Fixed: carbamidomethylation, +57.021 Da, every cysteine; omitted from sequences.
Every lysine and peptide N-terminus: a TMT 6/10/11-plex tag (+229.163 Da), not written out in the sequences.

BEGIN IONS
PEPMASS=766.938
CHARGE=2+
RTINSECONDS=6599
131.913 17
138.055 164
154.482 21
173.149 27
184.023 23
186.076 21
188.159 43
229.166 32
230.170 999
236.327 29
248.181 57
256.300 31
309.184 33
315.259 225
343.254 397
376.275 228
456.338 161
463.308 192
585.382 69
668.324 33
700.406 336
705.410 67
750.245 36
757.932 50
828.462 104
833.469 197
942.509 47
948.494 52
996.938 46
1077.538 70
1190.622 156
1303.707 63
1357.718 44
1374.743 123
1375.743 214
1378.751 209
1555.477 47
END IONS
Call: IIEDQNQSK
Match probability: 99%
Mods: only the fixed ones
Formula: C60[13C]8H115N15[15N]2O22
Calculated monoisotopic mass: 1531.8612 Da
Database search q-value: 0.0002
Protein match: Thyroid receptor-interacting protein 11 (TRIP11, Q15643)
Order not fixed by the main ion series: none
Identified fragments: {"230.170": "tag ion", "315.259": "a_1", "343.254": "b_1", "376.275": "y_1", "456.338": "b_2", "463.308": "y_2", "585.382": "b_3", "700.406": "b_4", "705.410": "y_4", "757.932": "precursor-H2O++", "828.462": "b_5", "833.469": "y_5", "942.509": "b_6", "948.494": "y_6", "1077.538": "y_7", "1190.622": "y_8"}

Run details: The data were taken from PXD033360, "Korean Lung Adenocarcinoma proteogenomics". Sample: Homo sapiens. Recorded for this sample: material: lung tissue; clinical group: never-smoker lung adenocarcinoma without EGFR or ALK alteration; extract: tryptic peptides, high-pH reversed-phase fraction, global proteome; fraction: 10. Proteins were proteolysed with trypsin. Fragmentation: HCD; instrument: Q Exactive.